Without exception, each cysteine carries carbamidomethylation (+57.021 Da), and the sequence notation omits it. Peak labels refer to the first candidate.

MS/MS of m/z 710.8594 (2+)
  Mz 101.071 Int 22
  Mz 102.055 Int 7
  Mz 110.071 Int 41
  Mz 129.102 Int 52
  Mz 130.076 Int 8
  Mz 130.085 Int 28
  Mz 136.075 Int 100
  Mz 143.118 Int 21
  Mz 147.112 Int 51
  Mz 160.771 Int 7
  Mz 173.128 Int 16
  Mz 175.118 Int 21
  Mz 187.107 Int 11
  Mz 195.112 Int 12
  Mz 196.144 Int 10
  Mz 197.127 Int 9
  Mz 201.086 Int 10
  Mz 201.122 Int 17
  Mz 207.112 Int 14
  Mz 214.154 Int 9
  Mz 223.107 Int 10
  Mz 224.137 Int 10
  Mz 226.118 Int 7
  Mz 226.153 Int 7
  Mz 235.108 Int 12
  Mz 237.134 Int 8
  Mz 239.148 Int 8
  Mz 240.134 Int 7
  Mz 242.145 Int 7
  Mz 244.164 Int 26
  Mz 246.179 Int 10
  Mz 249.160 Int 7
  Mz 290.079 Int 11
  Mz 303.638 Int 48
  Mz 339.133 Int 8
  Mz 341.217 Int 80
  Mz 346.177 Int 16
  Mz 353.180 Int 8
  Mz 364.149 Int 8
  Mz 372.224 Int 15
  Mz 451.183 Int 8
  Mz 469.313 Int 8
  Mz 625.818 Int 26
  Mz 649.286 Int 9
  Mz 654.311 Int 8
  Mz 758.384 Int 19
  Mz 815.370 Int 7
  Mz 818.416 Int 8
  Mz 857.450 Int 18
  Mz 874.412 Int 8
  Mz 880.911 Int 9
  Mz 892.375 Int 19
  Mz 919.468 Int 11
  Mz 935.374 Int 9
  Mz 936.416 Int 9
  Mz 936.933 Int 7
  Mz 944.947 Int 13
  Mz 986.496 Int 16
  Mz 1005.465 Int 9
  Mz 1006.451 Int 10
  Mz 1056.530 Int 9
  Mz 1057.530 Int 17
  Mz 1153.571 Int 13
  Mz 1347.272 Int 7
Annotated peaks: {"Imm-E": 102.055, "y1-H2O": 129.102, "y1-NH3": 130.085, "Imm-Y": 136.075, "y1": 147.112, "a2": 173.128, "internal-PP": 195.112, "internal-AE": 201.086, "b2": 201.122, "internal-YA-CO": 207.112, "y2-H2O": 226.153, "internal-YA": 235.108, "y2": 244.164, "internal-CQ[+0.9840]": 290.079, "y3": 341.217, "b3-H2O": 346.177, "internal-YAE": 364.149, "internal-SYAE": 451.183, "y4": 469.313, "y11++": 654.311, "y6": 758.384, "y7": 857.450, "b8-NH3": 935.374, "y8": 986.496, "y9": 1057.530}
Sequence: LSYAEVCQ[+0.9840]KPPK - 0.99
Modifications: deamidation on Q8
Calculated monoisotopic mass: 1419.7068 Da
Error: -1.8 ppm
Explained intensity: 54%
Source protein: La-related protein 4 (LARP4, Q71RC2)
Residues: 617-628
Observed mass: 1419.704 Da
Order taken from the database: C7-Q8

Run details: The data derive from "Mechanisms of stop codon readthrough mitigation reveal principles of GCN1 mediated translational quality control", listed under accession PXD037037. Species listed for the study: Caenorhabditis elegans and Homo sapiens. Digestion of the proteins employed trypsin. Mass spectrometer: Q Exactive HF. Fragmentation method: HCD.